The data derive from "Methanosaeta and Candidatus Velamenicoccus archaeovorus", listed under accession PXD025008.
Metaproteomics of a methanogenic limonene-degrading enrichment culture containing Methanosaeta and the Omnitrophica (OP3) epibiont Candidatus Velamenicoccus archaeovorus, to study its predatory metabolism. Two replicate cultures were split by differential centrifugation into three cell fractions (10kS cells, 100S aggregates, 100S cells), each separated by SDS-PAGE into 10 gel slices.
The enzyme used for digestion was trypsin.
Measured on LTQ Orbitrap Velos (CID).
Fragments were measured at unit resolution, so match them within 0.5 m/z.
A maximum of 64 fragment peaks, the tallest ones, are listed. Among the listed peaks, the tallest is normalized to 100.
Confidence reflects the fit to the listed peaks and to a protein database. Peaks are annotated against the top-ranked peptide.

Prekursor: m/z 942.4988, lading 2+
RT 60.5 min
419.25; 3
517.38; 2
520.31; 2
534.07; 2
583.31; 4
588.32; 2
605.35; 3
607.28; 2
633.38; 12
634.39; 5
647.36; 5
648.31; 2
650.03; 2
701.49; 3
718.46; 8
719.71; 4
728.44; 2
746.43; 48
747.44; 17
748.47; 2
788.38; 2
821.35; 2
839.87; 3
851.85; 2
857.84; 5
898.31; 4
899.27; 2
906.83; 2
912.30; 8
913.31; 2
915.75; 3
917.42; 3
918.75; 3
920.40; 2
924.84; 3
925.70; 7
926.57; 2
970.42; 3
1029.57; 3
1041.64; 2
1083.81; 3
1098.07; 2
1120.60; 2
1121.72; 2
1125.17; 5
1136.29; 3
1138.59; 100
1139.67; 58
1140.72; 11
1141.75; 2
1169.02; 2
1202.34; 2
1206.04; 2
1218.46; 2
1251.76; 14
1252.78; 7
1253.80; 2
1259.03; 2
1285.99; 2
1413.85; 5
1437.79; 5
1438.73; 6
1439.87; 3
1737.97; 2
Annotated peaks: 1138.59 is y10 | 1251.76 is y11 +I | 1437.79 is y12 +W | 633.38 is b5 | 746.43 is b6 +I | 1413.85 is b12 | 1737.97 is b15 +PVQ | 1120.60 is y10-18 | 728.44 is b6-18 | 419.25 is a4 | 605.35 is a5 | 718.46 is a6 | 634.39 is b5 isotope | 747.44 is b6 isotope | 1139.67 is y10 isotope | 1252.78 is y11 isotope
Peptide call: VAYIWIPEPTDQPVQK
Certainty: 0.99
Lower-ranked matches: none in contention
Modified residues: none
Formula: C89H134N20O25
Precursor error: +0.1 ppm
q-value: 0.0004
Observed mass: 1882.983 Da
Order not shown by the fragments: V1-I4, P7-Q12, P13-Q15